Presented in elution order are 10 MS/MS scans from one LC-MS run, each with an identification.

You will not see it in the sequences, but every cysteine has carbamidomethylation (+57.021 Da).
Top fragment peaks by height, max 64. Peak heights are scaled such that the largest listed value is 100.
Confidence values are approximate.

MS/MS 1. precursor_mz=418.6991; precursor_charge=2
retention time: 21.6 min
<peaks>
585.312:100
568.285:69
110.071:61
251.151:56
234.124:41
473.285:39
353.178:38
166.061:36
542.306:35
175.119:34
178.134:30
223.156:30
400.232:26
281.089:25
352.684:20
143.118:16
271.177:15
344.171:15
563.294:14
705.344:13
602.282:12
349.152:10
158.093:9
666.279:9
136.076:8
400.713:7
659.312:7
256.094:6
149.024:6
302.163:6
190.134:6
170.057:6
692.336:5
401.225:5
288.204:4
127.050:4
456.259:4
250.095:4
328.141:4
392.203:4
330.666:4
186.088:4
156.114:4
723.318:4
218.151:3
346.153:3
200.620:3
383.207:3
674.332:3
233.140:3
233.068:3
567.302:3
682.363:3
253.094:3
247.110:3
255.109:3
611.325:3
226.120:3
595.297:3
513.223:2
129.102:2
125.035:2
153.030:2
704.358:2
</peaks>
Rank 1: GSEYPQR, fairly high, 90%
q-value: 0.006 | Species: Mycobacterium tuberculosis
Ions assigned: b2-H2O = 127.050 | imm(Y) = 136.076 | y1-NH3 = 158.093 | y1 = 175.119 | b3-H2O = 256.094 | y3-NH3 = 383.207 | y3 = 400.232 | y4 = 563.294 | y5-H2O = 674.332 | y5 = 692.336

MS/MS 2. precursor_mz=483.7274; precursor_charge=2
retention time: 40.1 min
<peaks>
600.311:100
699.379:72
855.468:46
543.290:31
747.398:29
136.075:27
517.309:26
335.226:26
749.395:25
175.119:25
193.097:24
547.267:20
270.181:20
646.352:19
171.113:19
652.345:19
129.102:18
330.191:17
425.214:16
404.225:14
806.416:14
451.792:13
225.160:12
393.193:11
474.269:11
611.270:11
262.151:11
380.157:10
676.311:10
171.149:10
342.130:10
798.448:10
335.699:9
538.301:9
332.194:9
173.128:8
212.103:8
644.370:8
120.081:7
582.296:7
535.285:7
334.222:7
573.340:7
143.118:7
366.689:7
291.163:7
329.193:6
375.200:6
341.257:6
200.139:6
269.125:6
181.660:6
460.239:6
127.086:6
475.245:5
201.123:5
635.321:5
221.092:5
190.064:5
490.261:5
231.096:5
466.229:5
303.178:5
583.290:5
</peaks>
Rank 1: CGPNLYSR, high, 99%
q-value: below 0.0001 | Species: Mycobacterium tuberculosis
Ions assigned: imm(Y) = 136.075 | y1 = 175.119 | a2 = 190.064 | y2 = 262.151 | y6-NH3++ = 366.689 | y6++ = 375.200 | y3 = 425.214 | y4 = 538.301 | y5-NH3 = 635.321 | y5 = 652.345 | y6 = 749.395 | y7 = 806.416

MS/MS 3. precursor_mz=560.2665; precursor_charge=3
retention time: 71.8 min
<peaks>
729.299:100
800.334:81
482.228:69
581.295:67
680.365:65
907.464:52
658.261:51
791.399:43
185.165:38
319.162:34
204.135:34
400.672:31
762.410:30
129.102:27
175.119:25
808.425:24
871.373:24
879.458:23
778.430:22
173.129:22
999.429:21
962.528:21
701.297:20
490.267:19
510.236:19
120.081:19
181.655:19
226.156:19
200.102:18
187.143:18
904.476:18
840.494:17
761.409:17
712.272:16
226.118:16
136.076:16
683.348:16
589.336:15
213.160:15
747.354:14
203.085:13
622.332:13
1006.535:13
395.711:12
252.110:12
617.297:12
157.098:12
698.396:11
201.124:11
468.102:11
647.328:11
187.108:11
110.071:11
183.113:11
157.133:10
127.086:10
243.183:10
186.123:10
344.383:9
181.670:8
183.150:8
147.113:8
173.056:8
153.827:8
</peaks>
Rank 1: HNFSDGAAAQVVYDGK, high, 99%
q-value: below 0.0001 | Species: Mycobacterium tuberculosis
Ions assigned: imm(H) = 110.071 | imm(F) = 120.081 | y1-H2O = 129.102 | imm(Y) = 136.076 | y1 = 147.113 | DG internal = 173.056 | y2-H2O = 186.123 | y2-NH3 = 187.108 | AQ internal = 200.102 | y2 = 204.135 | b2 = 252.110 | y3 = 319.162 | y7-H2O++ = 395.711 | b8++ = 400.672 | y4 = 482.228 | QVVY internal = 490.267 | y5 = 581.295 | b6 = 658.261 | y6 = 680.365 | b7-NH3 = 712.272 | b7 = 729.299 | y7-NH3 = 791.399 | b8 = 800.334 | y7 = 808.425 | b9 = 871.373 | y8 = 879.458 | b10 = 999.429

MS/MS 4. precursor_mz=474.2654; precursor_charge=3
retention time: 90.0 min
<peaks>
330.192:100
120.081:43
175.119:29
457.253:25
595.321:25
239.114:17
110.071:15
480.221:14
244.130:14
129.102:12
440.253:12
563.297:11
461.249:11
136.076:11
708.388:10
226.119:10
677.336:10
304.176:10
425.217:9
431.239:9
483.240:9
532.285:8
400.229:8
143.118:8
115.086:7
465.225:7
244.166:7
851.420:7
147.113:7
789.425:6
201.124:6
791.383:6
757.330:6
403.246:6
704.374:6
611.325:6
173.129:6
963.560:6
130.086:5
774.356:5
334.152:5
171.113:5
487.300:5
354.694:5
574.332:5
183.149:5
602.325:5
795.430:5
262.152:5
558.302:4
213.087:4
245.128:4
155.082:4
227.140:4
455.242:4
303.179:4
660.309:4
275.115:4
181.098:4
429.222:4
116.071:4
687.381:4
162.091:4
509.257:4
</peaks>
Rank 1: IQEGVVSLGLYSR, fairly high, 90%
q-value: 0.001 | Species: Mycobacterium tuberculosis
Ions assigned: imm(Y) = 136.076 | y1 = 175.119 | y2-NH3 = 245.128 | y2 = 262.152 | y3 = 425.217 | y5 = 595.321 | y7 = 795.430

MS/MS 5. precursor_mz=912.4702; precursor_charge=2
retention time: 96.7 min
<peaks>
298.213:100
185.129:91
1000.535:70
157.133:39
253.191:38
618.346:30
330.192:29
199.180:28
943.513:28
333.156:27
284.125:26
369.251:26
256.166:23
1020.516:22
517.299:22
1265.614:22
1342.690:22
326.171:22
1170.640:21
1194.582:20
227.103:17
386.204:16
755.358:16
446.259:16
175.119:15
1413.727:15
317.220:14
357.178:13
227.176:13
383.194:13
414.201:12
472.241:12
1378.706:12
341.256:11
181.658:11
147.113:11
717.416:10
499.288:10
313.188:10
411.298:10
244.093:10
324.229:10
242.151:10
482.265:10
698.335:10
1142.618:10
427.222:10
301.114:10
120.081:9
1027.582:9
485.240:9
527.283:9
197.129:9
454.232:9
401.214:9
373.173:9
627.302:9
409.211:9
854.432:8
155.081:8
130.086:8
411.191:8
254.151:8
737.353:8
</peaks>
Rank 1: FGQIIASSPGAFGESLSR, fairly high, 90%
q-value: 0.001 | Species: Mycobacterium tuberculosis
Ions assigned: imm(F) = 120.081 | y1 = 175.119 | b3 = 333.156 | y10 = 1020.516 | y12 = 1194.582 | y13 = 1265.614 | y14 = 1378.706
Looks chimeric with: LAIIAGDGIGPEVTAEAVK, charge 2, m/z 912.51; its peaks: y1 = 147.113 | b2 = 185.129 | b3 = 298.213 | y3 = 317.220 | b4 = 411.298 | y4 = 446.259 | y5 = 517.299 | y6 = 618.346 | y7 = 717.416 | y9 = 943.513 | y10 = 1000.535 | y12 = 1170.640 | y14 = 1342.690 | y15 = 1413.727

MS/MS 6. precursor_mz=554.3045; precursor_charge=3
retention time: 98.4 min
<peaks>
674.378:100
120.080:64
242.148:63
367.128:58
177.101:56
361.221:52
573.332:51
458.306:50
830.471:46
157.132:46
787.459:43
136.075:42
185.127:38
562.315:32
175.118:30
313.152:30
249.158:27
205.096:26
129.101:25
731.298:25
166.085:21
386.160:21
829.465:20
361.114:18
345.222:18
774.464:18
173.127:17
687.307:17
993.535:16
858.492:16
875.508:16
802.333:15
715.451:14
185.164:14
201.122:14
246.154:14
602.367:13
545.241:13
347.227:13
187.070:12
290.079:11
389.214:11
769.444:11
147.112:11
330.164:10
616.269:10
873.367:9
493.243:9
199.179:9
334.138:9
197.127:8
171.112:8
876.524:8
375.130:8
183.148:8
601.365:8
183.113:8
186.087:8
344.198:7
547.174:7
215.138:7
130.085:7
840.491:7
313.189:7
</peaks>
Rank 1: LGAAMGADVTVLSQSLK, fairly high, 90%
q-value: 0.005 | Species: Mycobacterium tuberculosis
Ions assigned: y1-H2O = 129.101 | y1-NH3 = 130.085 | y1 = 147.112 | b2 = 171.112 | b3 = 242.148 | y3 = 347.227 | y5 = 562.315 | b8 = 687.307 | y7 = 774.464 | y8-NH3 = 858.492 | y8 = 875.508
Looks chimeric with: LACEAADAALTDLVAR, charge 3, m/z 553.95; its peaks: y1 = 175.118 | b2 = 185.127 | y2 = 246.154 | y3 = 345.222 | y4 = 458.306 | y5 = 573.332 | b6 = 616.269 | y6 = 674.378 | b7 = 731.298 | y7 = 787.459 | b8 = 802.333 | b9 = 873.367

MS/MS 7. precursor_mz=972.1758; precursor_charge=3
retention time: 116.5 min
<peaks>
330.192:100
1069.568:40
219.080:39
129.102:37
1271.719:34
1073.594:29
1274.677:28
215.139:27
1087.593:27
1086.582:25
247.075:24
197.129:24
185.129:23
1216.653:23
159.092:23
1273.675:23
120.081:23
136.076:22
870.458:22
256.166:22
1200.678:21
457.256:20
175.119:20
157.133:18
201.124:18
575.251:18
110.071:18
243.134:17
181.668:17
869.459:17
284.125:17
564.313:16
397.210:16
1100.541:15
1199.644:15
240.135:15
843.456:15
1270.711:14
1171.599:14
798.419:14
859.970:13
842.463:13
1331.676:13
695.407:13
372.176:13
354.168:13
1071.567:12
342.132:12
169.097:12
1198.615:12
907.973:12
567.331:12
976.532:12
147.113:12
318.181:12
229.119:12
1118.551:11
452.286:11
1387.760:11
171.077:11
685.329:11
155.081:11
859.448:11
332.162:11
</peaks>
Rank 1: VEKLDLPEDASPAYLGFNLFQHAIAR, fairly high, 90%
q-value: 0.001 | Species: Mycobacterium tuberculosis
Ions assigned: imm(H) = 110.071 | imm(F) = 120.081 | imm(Y) = 136.076 | y1 = 175.119 | a2 = 201.124 | b2 = 229.119 | AIA internal = 256.166 | LGF internal = 318.181 | PAY internal = 332.162 | PED internal = 342.132 | b4-H2O = 452.286 | y5 = 567.331 | y6 = 695.407 | y7 = 842.463 | y15++ = 859.448 | y20-NH3++ = 1100.541 | y10-NH3 = 1199.644 | y10 = 1216.653 | y11 = 1273.675 | y11 isotope = 1274.677

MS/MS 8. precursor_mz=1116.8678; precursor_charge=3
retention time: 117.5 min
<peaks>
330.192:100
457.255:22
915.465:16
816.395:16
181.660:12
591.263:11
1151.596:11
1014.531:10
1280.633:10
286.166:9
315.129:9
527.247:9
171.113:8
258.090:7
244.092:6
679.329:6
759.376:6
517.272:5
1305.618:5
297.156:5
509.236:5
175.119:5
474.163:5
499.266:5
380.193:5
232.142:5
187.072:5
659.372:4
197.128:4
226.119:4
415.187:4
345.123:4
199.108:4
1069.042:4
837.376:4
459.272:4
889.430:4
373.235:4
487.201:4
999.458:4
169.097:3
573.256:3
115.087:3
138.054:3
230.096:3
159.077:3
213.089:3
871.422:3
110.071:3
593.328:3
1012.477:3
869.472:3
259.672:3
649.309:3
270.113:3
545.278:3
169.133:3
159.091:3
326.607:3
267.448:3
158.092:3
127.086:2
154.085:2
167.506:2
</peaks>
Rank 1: ADQLGGPTPCSEWTINDLIEHVVGGNEQVGR, fairly high, 90%
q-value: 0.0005 | Species: Mycobacterium tuberculosis
Ions assigned: imm(H) = 110.071 | y1-NH3 = 158.092 | a2 = 159.077 | imm(W) = 159.091 | y1 = 175.119 | b2 = 187.072 | y2 = 232.142 | b3 = 315.129 | PCS internal = 345.123 | y7++ = 380.193 | y4 = 459.272 | PCSE internal = 474.163 | y7 = 759.376 | y8 = 816.395 | y9 = 915.465 | y10 = 1014.531 | y11 = 1151.596 | y12 = 1280.633

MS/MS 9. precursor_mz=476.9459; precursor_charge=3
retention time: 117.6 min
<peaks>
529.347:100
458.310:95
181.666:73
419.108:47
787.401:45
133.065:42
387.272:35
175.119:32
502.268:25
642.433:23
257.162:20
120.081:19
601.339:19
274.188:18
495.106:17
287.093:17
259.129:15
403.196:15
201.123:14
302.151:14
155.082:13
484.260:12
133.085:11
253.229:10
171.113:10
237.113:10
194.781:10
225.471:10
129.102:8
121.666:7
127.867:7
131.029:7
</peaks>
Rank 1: TPGFVVADLAALVR, high, 99%
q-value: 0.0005 | Species: Mycobacterium tuberculosis
Ions assigned: imm(F) = 120.081 | PG internal = 155.082 | a2 = 171.113 | y1 = 175.119 | y2-NH3 = 257.162 | y2 = 274.188 | PGF internal = 302.151 | y3 = 387.272 | b4 = 403.196 | y4 = 458.310 | b5-H2O = 484.260 | b5 = 502.268 | y5 = 529.347 | b6 = 601.339 | y6 = 642.433 | b8 = 787.401

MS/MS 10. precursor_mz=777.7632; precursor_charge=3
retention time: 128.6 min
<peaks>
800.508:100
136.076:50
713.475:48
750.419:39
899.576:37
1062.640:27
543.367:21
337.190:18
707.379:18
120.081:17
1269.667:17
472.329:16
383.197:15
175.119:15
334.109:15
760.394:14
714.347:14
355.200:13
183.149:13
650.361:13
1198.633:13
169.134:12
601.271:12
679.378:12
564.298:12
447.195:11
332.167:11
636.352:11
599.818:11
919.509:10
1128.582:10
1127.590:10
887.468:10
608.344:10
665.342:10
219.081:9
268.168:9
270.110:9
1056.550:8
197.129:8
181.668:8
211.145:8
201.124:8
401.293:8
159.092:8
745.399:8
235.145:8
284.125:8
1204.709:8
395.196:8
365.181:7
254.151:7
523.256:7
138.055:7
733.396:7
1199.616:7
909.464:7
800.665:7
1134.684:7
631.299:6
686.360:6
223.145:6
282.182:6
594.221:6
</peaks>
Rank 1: EGPVPIAGTSFAAAYVSGLAALLR, high, 99%
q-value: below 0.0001 | Species: Mycobacterium tuberculosis
Ions assigned: imm(F) = 120.081 | imm(Y) = 136.076 | PV-CO internal = 169.134 | y1 = 175.119 | PI-CO internal = 183.149 | PV internal = 197.129 | PI internal = 211.145 | GPV internal = 254.151 | PIA internal = 282.182 | b3 = 284.125 | a4 = 355.200 | b4-H2O = 365.181 | b4 = 383.197 | y3 = 401.293 | y4 = 472.329 | y5 = 543.367 | y7 = 713.475 | y8 = 800.508 | y9 = 899.576 | b10 = 909.464 | b11 = 1056.550 | y10 = 1062.640 | b12 = 1127.590 | b13 = 1198.633 | y12 = 1204.709 | b14 = 1269.667

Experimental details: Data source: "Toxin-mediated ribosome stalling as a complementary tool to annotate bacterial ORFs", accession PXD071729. Sample species: Mycobacterium tuberculosis H37Rv. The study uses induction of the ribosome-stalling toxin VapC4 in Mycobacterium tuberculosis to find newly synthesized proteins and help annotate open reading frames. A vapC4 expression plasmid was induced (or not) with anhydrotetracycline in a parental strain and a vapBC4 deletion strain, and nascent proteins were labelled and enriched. The sample was digested using trypsin. The mass spectrometer was Orbitrap Eclipse.